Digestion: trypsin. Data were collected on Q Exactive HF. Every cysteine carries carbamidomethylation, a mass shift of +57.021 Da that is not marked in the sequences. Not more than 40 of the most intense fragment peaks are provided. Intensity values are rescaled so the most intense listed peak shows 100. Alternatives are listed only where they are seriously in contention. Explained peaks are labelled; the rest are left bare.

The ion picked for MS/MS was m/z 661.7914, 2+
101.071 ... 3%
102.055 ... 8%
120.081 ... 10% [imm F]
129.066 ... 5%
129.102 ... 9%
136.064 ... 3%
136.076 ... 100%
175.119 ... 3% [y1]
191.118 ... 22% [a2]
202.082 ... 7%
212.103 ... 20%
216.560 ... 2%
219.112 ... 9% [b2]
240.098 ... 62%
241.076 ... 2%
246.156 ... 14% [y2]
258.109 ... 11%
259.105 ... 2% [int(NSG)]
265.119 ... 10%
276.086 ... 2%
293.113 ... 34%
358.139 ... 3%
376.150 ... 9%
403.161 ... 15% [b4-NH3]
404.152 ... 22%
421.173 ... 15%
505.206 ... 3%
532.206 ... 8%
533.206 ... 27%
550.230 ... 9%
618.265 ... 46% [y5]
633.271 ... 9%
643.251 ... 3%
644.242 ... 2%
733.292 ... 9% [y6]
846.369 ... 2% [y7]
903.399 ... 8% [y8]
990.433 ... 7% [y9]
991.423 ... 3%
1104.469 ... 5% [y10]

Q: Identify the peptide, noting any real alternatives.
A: AFNSGLDPCDAR (99%)

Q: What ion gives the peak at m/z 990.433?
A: The peak at m/z 990.433 is y9: the last 9 residues (SGLDPCDAR), charge 1+.

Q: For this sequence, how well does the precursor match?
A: The computed m/z is 661.7933; the error is therefore -2.9 ppm.